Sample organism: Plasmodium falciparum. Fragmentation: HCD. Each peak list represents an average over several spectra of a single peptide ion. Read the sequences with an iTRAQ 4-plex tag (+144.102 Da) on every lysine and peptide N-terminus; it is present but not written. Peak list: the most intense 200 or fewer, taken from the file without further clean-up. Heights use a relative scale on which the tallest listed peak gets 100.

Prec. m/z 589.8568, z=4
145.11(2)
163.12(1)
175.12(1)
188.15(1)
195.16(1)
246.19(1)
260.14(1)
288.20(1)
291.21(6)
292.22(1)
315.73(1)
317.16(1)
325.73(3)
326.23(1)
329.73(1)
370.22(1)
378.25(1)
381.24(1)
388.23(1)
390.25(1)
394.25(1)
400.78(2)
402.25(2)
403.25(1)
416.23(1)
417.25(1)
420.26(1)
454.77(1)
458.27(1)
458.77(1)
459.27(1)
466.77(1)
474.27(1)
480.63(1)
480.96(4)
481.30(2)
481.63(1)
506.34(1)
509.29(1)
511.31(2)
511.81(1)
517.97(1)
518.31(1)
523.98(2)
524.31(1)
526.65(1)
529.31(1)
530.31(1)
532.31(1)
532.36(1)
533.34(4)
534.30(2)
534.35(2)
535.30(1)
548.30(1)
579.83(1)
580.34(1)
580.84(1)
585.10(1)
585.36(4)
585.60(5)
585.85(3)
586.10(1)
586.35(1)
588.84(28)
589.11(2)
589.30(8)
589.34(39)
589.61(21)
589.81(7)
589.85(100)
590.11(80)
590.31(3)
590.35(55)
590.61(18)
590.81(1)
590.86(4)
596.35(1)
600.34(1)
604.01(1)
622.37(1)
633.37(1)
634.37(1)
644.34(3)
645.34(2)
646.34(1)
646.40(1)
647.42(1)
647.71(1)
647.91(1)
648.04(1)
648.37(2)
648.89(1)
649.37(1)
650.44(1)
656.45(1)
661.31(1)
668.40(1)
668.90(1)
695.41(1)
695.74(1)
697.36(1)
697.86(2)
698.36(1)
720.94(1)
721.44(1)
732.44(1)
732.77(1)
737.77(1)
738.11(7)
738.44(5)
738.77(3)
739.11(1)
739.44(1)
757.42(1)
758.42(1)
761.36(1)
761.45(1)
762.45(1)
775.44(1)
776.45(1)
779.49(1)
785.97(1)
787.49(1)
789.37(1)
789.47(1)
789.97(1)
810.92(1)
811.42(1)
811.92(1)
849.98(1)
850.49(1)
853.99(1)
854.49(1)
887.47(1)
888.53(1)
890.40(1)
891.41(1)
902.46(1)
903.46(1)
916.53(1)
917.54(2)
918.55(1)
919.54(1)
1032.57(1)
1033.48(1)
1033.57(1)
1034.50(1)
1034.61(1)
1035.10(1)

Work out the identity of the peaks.
145.11: cleaved tag | 291.21: y1 | 292.22: y1 isotope | 325.73: y3^2+ | 326.23: y3^2+ isotope | 329.73: b3^2+ | 381.24: y4-H2O^2+ | 390.25: y4^2+ | 394.25: b4^2+ | 454.77: y5^2+ | 458.77: b5^2+ | 459.27: b5^2+ isotope | 480.96: y8^3+ | 481.30: y8^3+ isotope | 481.63: y8^3+ 2nd isotope | 511.31: y6^2+ | 511.81: y6^2+ isotope | 523.98: y9^3+ | 524.31: y9^3+ isotope | 526.65: b9^3+ | 532.31: b6^2+ | 585.36: prec-H2O^4+ | 585.60: prec-NH3^4+ | 585.85: prec-NH3^4+ isotope | 586.10: prec-NH3^4+ 2nd isotope | 586.35: prec-NH3^4+ 3rd isotope | 589.85: prec^4+ | 590.11: prec^4+ isotope | 590.35: prec^4+ 2nd isotope | 590.61: prec^4+ 3rd isotope | 650.44: y3 | 668.40: b7^2+ | 668.90: b7^2+ isotope | 720.94: y8^2+ | 721.44: y8^2+ isotope | 779.49: y4 | 787.49: b4 | 789.47: b9^2+ | 789.97: b9^2+ isotope | 849.98: y10^2+ | 850.49: y10^2+ isotope | 853.99: b10^2+ | 854.49: b10^2+ isotope | 888.53: a5 | 916.53: b5

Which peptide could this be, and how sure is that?
KLQEEFKLEESKK (very strong)

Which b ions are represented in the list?
b3, b4, b5, b6, b7, b9 and b10.